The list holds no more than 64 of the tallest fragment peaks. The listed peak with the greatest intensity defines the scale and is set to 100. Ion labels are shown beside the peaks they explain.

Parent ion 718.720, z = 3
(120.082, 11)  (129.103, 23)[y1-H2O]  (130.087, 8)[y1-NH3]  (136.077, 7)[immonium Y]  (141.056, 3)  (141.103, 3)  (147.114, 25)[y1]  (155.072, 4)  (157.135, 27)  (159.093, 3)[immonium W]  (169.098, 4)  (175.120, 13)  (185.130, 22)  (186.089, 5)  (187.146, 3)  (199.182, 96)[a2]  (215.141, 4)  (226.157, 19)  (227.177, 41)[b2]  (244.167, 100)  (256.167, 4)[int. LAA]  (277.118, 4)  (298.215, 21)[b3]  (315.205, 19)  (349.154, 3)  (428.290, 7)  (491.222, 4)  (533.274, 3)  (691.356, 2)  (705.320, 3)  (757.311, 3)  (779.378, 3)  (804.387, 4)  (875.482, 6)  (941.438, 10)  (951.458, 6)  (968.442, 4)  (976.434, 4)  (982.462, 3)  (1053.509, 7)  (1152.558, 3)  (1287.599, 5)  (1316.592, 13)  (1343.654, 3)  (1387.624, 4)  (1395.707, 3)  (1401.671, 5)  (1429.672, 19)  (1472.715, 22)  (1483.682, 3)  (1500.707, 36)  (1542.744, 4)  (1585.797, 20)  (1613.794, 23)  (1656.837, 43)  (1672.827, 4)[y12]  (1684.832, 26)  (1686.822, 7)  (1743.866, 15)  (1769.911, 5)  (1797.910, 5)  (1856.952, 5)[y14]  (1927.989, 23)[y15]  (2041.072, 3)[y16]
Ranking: {"LLAALERRHWLNSYM[Oxidation]HK": "highly likely"}
Modifications: oxidation on M15
Elemental formula: C97H152N30O24S
Calculated monoisotopic mass: 2153.1316 Da
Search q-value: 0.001
Protein: Tuberoinfundibular peptide of 39 residues (PTH2, Q96A98)
Position in protein: 77-93
Residues the ladder does not order: A4-L5, E6-H16

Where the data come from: The sample was prepared from Homo sapiens. Protease for the digest: trypsin. Instrument | Q Exactive. Fragment peaks have been charge-reduced to 1+ wherever their charge could be determined.